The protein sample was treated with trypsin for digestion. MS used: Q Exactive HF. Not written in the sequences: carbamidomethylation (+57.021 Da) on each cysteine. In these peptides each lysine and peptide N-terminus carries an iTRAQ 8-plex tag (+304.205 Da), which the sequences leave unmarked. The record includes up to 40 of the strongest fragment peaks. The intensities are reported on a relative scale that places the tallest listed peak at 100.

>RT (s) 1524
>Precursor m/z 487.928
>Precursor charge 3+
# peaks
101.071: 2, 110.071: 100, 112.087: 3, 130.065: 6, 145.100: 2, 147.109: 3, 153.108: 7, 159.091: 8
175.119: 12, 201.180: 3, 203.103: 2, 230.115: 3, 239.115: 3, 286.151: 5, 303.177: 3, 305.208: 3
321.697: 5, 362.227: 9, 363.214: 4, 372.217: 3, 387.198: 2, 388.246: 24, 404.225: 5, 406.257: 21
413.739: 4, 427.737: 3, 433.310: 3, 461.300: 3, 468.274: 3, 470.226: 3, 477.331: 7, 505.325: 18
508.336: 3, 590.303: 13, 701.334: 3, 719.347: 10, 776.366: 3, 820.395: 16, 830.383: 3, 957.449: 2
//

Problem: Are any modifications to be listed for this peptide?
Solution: Negative.

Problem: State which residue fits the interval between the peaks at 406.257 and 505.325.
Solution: Spacing 99.068 -> valine (V), residue mass 99.068.

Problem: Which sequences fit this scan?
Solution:
1) TVHTEWTQR [very high, 99%]

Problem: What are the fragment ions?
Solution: 110.071 [Imm-H] | 406.257 [b1] | 505.325 [b2] | 820.395 [y6] | 590.303 [y4] | 175.119 [y1] | 719.347 [y5] | 159.091 [Imm-W] | 477.331 [a2] | 286.151 [y2-NH3] | 321.697 [b3^2+] | 404.225 [y3] | 363.214 [b4-H2O^2+] | 239.115 [int HT] | 470.226 [y7-H2O^2+] | 427.737 [b5-H2O^2+] | 701.334 [y5-H2O] | 372.217 [b4^2+] | 230.115 [int TQ] | 303.177 [y2] | 112.087 [Imm-R-NH3] | 387.198 [y3-NH3] | 957.449 [y7] | 101.071 [Imm-Q]

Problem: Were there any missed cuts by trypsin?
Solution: The peptide contains none.